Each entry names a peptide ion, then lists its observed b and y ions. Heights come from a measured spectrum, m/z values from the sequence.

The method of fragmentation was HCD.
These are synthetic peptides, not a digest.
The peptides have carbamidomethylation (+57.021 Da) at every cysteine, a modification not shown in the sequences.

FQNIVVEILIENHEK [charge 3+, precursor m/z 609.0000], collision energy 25
775.433, 999 y13++;
276.134, 280 b2;
661.869, 210 y11++;
769.384, 170 y6;
718.411, 150 y12++;
839.462, 140 y14++;
656.300, 110 y5;
882.468, 110 y7;
830.441, 100 b7;
839.944, 80 b14++;
390.177, 60 b3;
147.113, 30 y1;
441.738, 30 y7++;
503.261, 30 b4;
527.257, 30 y4;
602.330, 30 b5;
612.335, 30 y10++;
943.525, 30 b8;
995.552, 30 y8;
1223.663, 30 y10;
385.196, 20 y6++;
498.280, 20 y8++

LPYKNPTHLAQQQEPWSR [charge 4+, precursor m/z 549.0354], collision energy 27
545.283, 999 y4;
632.346, 290 b11++;
696.375, 280 b12++;
273.145, 200 y4++;
760.404, 160 b13++;
674.326, 150 y5;
464.586, 140 b12+++;
568.317, 80 b10++;
824.926, 80 b14++;
448.230, 60 y3;
211.144, 40 b2;
262.151, 40 y2;
507.272, 40 b13+++;
550.286, 40 b14+++;
175.119, 30 y1;
421.900, 30 b11+++;
532.798, 30 b9++;
802.384, 30 y6;
476.256, 10 b8++

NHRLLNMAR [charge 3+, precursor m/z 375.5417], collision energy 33
175.119, 999 y1;
491.239, 779 y4;
377.197, 669 y3;
437.258, 480 y7++;
246.156, 460 y2;
505.787, 370 y8++;
204.609, 270 b3++;
408.210, 240 b3;
717.408, 190 y6;
604.324, 170 y5;
317.693, 130 b5++;
252.109, 120 b2;
261.151, 90 b4++;
521.294, 80 b4;
634.378, 80 b5;
374.714, 70 b6++;
748.421, 50 b6;
189.102, 20 y3++

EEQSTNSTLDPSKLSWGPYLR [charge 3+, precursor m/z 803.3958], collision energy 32
878.452, 999 y7;
1303.716, 979 y11;
991.536, 779 y8;
652.362, 739 y11++;
791.420, 629 y6;
605.341, 569 y5;
1011.518, 460 y18++;
860.457, 380 y15++;
175.119, 310 y1;
816.941, 310 y14++;
917.478, 290 y16++;
548.319, 280 y4;
1418.743, 260 y12;
709.875, 200 y12++;
968.002, 170 y17++;
1119.631, 150 y9;
1206.663, 120 y10;
1075.547, 110 y19++;
1531.827, 110 y13;
259.092, 100 b2;
387.151, 100 b3;
560.319, 100 y9++;
766.417, 100 y13++

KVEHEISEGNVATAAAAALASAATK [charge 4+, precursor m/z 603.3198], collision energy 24
548.304, 999 y6;
661.388, 769 y7;
732.425, 729 y8;
768.886, 699 b15++;
804.405, 659 b16++;
839.923, 559 b17++;
512.927, 539 b15+++;
536.606, 500 b16+++;
803.462, 500 y9;
875.442, 500 b18++;
477.267, 470 y5;
733.368, 390 b14++;
560.285, 300 b17+++;
874.499, 300 y10;
611.807, 290 b11++;
647.325, 240 b12++;
697.849, 210 b13++;
562.273, 200 b10++;
583.964, 180 b18+++;
390.235, 150 y4;
945.536, 130 y11;
465.569, 110 b13+++;
489.248, 110 b14+++;
248.160, 80 y2;
319.198, 70 y3;
331.198, 70 y7++;
366.716, 60 y8++;
431.886, 60 b12+++;
621.658, 60 b19+++;
147.113, 40 y1;
402.235, 40 y9++;
931.984, 40 b19++;
1016.573, 40 y12;
1117.621, 40 y13;
476.740, 30 b8++;
645.337, 30 b20+++;
755.389, 30 b24+++;
368.703, 20 b6++;
408.207, 20 b11+++;
437.753, 20 y10++;
473.272, 20 y11++;
505.251, 20 b9++;
736.399, 20 b6;
761.392, 20 y24+++;
1123.538, 20 b10;
412.219, 10 b7++;
559.314, 10 y13++;
623.315, 10 b5;
823.431, 10 b7

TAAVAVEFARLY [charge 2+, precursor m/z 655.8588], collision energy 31
244.129, 999 b3;
968.520, 949 y8;
798.414, 559 y6;
897.483, 549 y7;
173.092, 529 b2;
669.372, 300 y5;
343.198, 250 b4;
414.235, 230 b5;
1067.588, 190 y9;
1138.625, 180 y10;
522.303, 130 y4;
451.266, 100 y3;
295.165, 50 y2;
1016.552, 50 b10;
182.081, 40 y1;
513.303, 40 b6;
508.780, 10 b10++;
642.346, 10 b7;
1129.636, 10 b11

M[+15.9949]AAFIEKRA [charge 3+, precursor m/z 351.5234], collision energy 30
503.294, 999 y4;
374.251, 879 y3;
616.378, 350 y5;
382.227, 320 y6++;
308.692, 280 y5++;
417.745, 210 y7++;
246.156, 200 y2;
763.446, 110 y6;
453.264, 70 y8++;
219.080, 60 b2;
252.150, 60 y4++;
187.629, 50 y3++;
290.117, 50 b3;
437.185, 20 b4

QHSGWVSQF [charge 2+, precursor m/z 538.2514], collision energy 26
695.326, 999 b6;
166.086, 529 y1;
596.258, 410 b5;
782.358, 330 b7;
910.417, 300 b8;
294.145, 240 y2;
381.177, 240 y3;
348.167, 210 b6++;
391.683, 130 b7++;
455.712, 70 b8++;
266.125, 60 b2;
480.245, 40 y4;
298.632, 20 b5++;
353.157, 20 b3;
410.178, 20 b4

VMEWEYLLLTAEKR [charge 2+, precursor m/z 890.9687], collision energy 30
830.509, 999 y7;
1106.657, 859 y9;
717.425, 829 y6;
943.594, 739 y8;
1235.699, 649 y10;
604.341, 619 y5;
360.159, 579 b3;
231.116, 559 b2;
303.214, 320 y2;
1421.779, 300 y11;
503.294, 250 y4;
711.393, 240 y11++;
775.914, 210 y12++;
175.119, 190 y1;
675.281, 180 b5;
1550.821, 150 y12;
546.238, 140 b4;
841.435, 120 y13++;
838.344, 110 b6;
951.428, 90 b7;
432.257, 80 y3;
553.832, 50 y9++;
1064.512, 50 b8;
618.353, 40 y10++;
1177.596, 20 b9;
1681.862, 20 y13

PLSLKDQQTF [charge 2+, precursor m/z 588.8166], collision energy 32
966.489, 999 y8;
211.144, 779 b2;
166.086, 669 y1;
267.134, 559 y2;
298.176, 390 b3;
766.373, 360 y6;
1079.573, 260 y9;
910.499, 230 b8;
411.260, 150 b4;
782.441, 150 b7;
879.457, 150 y7;
654.382, 130 b6;
539.355, 90 b5;
455.753, 80 b8++;
506.277, 80 b9++;
391.724, 50 b7++;
638.278, 40 y5;
395.193, 30 y3

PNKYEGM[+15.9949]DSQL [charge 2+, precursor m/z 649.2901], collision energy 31
632.304, 999 b5;
583.743, 710 b10++;
212.103, 638 b2;
503.261, 626 b4;
476.197, 602 b8++;
340.198, 530 b3;
519.714, 530 b9++;
951.388, 518 b8;
1038.420, 505 b9;
260.160, 385 y2;
836.361, 385 b7;
132.102, 265 y1;
666.276, 217 y6;
1086.477, 205 y9;
1166.478, 180 b10;
347.193, 156 y3;
1200.520, 132 y10;
418.684, 96 b7++;
958.382, 96 y8;
689.325, 84 b6

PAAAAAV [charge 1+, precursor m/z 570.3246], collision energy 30
453.246, 999 b6;
382.208, 569 b5;
240.134, 460 b3;
311.171, 330 b4;
169.097, 280 b2;
189.123, 60 y2;
260.160, 50 y3;
118.086, 10 y1

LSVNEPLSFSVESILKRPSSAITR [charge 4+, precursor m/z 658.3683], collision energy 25
696.732, 999 y19+++;
777.760, 333 y21+++;
201.123, 208 b2;
810.783, 208 y22+++;
840.446, 208 b8;
1044.594, 208 y19++;
640.330, 125 b6;
729.425, 125 y13++;
739.746, 125 y20+++;
822.476, 125 y15++;
839.794, 125 y23+++;
939.526, 125 y17++;
543.277, 83 b5;
664.381, 83 y18+++;
896.010, 83 y16++;
414.235, 42 b4;
664.904, 42 y12++

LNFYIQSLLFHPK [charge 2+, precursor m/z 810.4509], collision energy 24
969.552, 999 y8;
1082.636, 909 y9;
841.493, 679 y7;
228.134, 669 b2;
375.203, 649 b3;
244.166, 599 y2;
696.887, 589 y11++;
1245.699, 539 y10;
538.266, 410 b4;
641.377, 360 y5;
381.224, 330 y3;
1376.736, 300 b11;
753.909, 280 y12++;
528.293, 270 y4;
1392.767, 240 y11;
623.353, 220 y10++;
651.350, 220 b5;
754.461, 180 y6;
779.409, 90 b6;
1092.609, 80 b9;
147.113, 70 y1;
866.441, 50 b7;
979.525, 50 b8;
1239.677, 50 b10;
541.821, 40 y9++